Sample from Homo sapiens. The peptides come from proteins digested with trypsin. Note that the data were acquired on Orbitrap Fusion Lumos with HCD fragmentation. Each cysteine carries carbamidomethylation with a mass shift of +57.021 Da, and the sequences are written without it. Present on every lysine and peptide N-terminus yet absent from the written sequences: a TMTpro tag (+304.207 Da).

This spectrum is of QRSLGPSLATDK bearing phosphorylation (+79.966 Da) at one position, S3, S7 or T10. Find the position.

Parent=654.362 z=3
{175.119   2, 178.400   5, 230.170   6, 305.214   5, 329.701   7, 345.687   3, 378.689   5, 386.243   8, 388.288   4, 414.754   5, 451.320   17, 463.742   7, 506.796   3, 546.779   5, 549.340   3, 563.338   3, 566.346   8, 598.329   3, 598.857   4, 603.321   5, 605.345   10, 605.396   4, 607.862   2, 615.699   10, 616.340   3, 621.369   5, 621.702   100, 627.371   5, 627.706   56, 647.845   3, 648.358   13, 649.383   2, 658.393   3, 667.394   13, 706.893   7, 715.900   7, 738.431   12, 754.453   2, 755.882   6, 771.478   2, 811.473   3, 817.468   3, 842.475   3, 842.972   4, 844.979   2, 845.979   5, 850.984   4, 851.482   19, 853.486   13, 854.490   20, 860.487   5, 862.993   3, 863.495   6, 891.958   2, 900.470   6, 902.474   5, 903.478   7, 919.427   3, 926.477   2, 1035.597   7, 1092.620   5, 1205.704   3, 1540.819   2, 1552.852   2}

The fragment evidence, b(3)++ at 378.689, b(5)++ at 463.742 and y(7) at 1035.597, agrees with S3 but not with S7. The ions y(3) at 667.394, y(4) at 738.431 and y(7) at 1035.597 fit S3 and not T10. The site of modification is S3; the peptide is QRS[Phospho]LGPSLATDK.

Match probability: 98%
Peak identities: y(1) +K at 451.320, y(2) +D at 566.346, y(3) +T at 667.394, y(4) +A at 738.431, y(7) +PSL at 1035.597, y(8) +G at 1092.620, y(9) +L at 1205.704, b(3)++ +QRS[Phospho] at 378.689, b(5) +LG at 926.477, b(5)++ at 463.742, b(9)++ at 647.845, b(11)++ +TD at 755.882, y(3)-H2O at 649.383, b(3)-H3PO4 at 658.393, b(3)-H3PO4++ at 329.701, b(4)-H3PO4 at 771.478, b(4)-H3PO4++ at 386.243, b(5)-H3PO4++ at 414.754, b(7)-H3PO4++ at 506.796, b(7)-H2O++ at 546.779, b(8)-H3PO4++ at 563.338, b(8)-H2O++ at 603.321, b(9)-H3PO4++ at 598.857, b(11)-H3PO4++ at 706.893, parent-H3PO4+++ at 621.702, parent-H2O+++ at 648.358, tag ion at 305.214